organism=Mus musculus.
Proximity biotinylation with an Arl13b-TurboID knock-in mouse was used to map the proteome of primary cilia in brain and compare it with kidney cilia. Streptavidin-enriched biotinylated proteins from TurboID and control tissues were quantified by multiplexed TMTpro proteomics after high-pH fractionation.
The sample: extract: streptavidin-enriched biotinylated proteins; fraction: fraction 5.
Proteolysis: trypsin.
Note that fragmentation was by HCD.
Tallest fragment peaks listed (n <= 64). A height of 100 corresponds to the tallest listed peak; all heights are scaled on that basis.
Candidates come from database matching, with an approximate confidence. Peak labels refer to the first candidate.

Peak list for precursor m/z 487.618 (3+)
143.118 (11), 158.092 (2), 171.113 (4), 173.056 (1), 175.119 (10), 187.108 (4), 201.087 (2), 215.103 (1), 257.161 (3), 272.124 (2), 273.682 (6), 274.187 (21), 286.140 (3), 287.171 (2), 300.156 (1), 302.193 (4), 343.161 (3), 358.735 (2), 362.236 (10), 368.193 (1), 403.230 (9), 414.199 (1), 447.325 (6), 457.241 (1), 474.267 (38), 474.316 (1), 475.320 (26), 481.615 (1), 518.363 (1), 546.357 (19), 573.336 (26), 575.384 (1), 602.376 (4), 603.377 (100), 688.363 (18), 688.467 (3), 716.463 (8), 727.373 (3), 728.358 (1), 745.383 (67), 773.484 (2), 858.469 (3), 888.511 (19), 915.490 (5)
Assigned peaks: internal GL-CO = 143.118, y1-NH3 = 158.092, internal GL = 171.113, internal GD = 173.056, y1 = 175.119, internal DV-CO = 187.108, internal AE = 201.087, internal DV = 215.103, y2-NH3 = 257.161, internal GDV = 272.124, y2 = 274.187, internal LGD = 286.140, y5++ = 287.171, internal VAE = 300.156, internal GLGD = 343.161, b1 = 362.236, y3 = 403.230, a2 = 447.325, y4-NH3 = 457.241, y4 = 474.267, b2 = 475.320, parent-H2O+++ = 481.615, a3 = 518.363, b3 = 546.357, y5 = 573.336, a4 = 575.384, b4 = 603.377, y6 = 688.363, a5 = 688.467, b5 = 716.463, y7-H2O = 727.373, y7-NH3 = 728.358, y7 = 745.383, b6 = 773.484, y8 = 858.469, b7 = 888.511, y9 = 915.490
Leading candidate: (+304.21)-GIAGLGDVAEVR (prob. 0.99)
Modified residues: a TMTpro tag on the N-terminus
Elemental formula: C57[13C]7H110N16[15N]2O20
Matched intensity: 96%
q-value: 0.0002
Species: Mus musculus
Measured neutral mass: 1459.832 Da
Order not fixed by the main ion series: none